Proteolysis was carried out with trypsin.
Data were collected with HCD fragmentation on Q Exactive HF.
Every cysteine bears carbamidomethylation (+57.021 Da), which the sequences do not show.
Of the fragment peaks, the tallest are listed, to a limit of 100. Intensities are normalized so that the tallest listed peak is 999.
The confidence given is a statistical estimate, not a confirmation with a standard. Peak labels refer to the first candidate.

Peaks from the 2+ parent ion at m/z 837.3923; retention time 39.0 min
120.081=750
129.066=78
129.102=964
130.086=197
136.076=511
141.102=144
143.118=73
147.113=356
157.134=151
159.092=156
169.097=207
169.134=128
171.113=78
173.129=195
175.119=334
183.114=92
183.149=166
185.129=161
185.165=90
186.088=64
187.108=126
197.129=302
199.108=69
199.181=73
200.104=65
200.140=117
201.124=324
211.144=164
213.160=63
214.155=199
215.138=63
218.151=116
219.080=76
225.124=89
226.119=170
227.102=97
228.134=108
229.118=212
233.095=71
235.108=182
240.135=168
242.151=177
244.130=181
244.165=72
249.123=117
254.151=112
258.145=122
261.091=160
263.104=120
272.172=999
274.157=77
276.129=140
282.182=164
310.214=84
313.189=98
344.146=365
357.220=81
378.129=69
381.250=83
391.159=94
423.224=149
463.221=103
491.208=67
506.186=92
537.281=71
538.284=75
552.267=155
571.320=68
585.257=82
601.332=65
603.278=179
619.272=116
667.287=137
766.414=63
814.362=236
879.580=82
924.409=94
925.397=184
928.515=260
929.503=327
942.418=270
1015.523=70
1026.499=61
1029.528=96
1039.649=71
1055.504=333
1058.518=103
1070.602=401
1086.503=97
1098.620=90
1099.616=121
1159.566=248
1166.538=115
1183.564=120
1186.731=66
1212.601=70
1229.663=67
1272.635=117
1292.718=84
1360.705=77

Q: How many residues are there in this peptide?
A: Its length is 13 residues.

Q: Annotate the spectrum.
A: y(1) = 147.113, y(3) = 423.224, y(4) = 552.267, y(5) = 667.287, y(6) = 814.362, y(7) = 942.418, y(8) = 1055.504, y(9) = 1183.564, b(2) = 229.118, b(3) = 344.146, b(4) = 491.208, b(5) = 619.272, y(1)-H2O = 129.102, y(1)-NH3 = 130.086, y(2)-H2O = 258.145, y(7)-H2O = 924.409, y(7)-NH3 = 925.397, y(9)-NH3 = 1166.538, a(2) = 201.124, a(4) = 463.221, int. DDF = 378.129, int. DFQ = 391.159, int. DDFQ = 506.186, imm(F) = 120.081

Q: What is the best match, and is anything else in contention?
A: IDDFQIQFDEFEK, very high

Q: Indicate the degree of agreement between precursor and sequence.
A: +4.8 ppm, based on a calculated m/z of 837.3883.

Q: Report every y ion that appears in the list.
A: y1, y3, y4, y5, y6, y7, y8 and y9.

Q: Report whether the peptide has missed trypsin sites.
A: No site was missed.